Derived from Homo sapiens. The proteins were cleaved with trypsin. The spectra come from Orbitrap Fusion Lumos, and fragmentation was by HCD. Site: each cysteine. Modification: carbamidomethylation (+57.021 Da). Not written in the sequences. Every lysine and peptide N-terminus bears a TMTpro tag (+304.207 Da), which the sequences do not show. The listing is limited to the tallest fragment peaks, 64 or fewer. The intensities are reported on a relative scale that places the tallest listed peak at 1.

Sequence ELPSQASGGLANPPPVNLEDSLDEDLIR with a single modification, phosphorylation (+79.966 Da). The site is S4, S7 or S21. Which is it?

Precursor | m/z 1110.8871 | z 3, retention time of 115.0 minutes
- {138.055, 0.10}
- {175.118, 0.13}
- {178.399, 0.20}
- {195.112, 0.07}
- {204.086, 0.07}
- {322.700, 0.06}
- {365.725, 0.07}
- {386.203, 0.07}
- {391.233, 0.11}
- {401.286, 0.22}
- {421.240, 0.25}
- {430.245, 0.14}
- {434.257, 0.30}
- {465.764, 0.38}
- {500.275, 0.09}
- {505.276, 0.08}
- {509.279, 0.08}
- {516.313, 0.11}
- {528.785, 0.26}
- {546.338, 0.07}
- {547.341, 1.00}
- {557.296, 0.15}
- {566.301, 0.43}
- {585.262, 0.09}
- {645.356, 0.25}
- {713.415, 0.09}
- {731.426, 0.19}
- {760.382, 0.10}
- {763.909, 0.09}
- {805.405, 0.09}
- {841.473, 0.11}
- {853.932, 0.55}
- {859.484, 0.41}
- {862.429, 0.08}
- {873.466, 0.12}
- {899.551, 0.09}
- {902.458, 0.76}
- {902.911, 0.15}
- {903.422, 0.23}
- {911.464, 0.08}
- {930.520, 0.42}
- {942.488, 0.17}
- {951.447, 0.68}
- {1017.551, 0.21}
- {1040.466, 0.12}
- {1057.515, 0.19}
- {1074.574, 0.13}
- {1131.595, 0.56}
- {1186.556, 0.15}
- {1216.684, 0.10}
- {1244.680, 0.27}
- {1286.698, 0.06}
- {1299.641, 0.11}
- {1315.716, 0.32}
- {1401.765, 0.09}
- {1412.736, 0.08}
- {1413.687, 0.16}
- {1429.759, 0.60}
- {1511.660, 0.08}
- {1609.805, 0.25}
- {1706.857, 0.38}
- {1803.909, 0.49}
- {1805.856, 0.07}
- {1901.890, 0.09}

ELPSQASGGLANPPPVNLEDS(ph)LDEDLIR, with S21 as the site. Ion evidence (y(16)++ at 951.447, b(9)+ at 1131.595 and b(12)+ at 1429.759) fits S21, not S7. Evidence: y(16)++ at 951.447, b(9)+ at 1131.595 and b(12)+ at 1429.759. Fits S21. Does not fit S4.

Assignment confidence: 99%
Interpreted peaks: y(1)+ 175.12, internal PP 195.11, internal PPPV 391.23, y(3)+ 401.29, b(1)+ 434.26, internal PPPVN 505.28, y(4)+ 516.31, b(2)+ 547.34, y(5)+ 645.36, b(4)-H2O+ 713.42, b(4)+ 731.43, y(6)+ 760.38, y(14)-H3PO4++ 805.41, b(5)-H2O+ 841.47, y(15)-H3PO4++ 853.93, b(5)+ 859.48, y(7)+ 873.47, y(16)-H3PO4++ 902.46, b(6)+ 930.52, y(8)-H3PO4+ 942.49, y(16)++ 951.45, b(7)+ 1017.55, y(8)+ 1040.47, y(9)-H3PO4+ 1057.52, b(8)+ 1074.57, b(9)+ 1131.60, y(10)-H3PO4+ 1186.56, a(10)+ 1216.68, b(10)+ 1244.68, y(11)-H3PO4+ 1299.64, b(11)+ 1315.72, a(12)+ 1401.77, b(12)-NH3+ 1412.74, y(12)-H3PO4+ 1413.69, b(12)+ 1429.76, y(12)+ 1511.66, y(14)-H3PO4+ 1609.81, y(15)-H3PO4+ 1706.86, y(16)-H3PO4+ 1803.91, y(16)+ 1901.89